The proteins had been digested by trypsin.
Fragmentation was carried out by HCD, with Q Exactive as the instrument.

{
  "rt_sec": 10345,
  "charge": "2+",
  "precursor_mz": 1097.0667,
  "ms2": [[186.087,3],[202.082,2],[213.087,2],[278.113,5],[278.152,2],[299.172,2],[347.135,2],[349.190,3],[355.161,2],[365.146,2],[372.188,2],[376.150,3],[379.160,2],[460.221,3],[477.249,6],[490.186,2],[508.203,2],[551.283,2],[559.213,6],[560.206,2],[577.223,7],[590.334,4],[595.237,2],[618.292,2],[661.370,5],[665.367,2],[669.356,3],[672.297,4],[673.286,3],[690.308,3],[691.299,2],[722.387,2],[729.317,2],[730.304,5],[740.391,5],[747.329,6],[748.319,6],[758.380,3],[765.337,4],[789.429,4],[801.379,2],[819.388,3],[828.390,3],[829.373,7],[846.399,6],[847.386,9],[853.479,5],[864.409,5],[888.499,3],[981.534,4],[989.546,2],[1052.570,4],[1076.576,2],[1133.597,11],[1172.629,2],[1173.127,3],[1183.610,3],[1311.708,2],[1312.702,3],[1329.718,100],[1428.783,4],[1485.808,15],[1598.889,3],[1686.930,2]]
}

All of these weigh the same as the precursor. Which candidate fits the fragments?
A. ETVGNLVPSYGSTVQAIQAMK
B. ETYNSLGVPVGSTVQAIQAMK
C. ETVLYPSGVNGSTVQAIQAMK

(B)
Matched fragment ions of the b and y series: 10 for A, 19 for B and 10 for C.

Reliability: firm
Annotated peaks:
int(NS): 202.082
b2-H2O: 213.087
int(YN): 278.113
y2: 278.152
int(VQA): 299.172
int(YNS-H2O): 347.135
y3: 349.190
int(YNS): 365.146
int(NSLG): 372.188
b3-H2O: 376.150
int(TYN): 379.160
y4-NH3: 460.221
y4: 477.249
b4: 508.203
b5-H2O: 577.223
y5: 590.334
b5: 595.237
y6: 661.370
y13^2: 665.367
b6-H2O: 690.308
b6-NH3: 691.299
b7-H2O: 747.329
b7-NH3: 748.319
b7: 765.337
y7: 789.429
b8-H2O: 846.399
b8-NH3: 847.386
b8: 864.409
y8: 888.499
y9: 989.546
y10: 1076.576
y11: 1133.597
y13-H2O: 1311.708
y13-NH3: 1312.702
y13: 1329.718
y14: 1428.783
y15: 1485.808
y16: 1598.889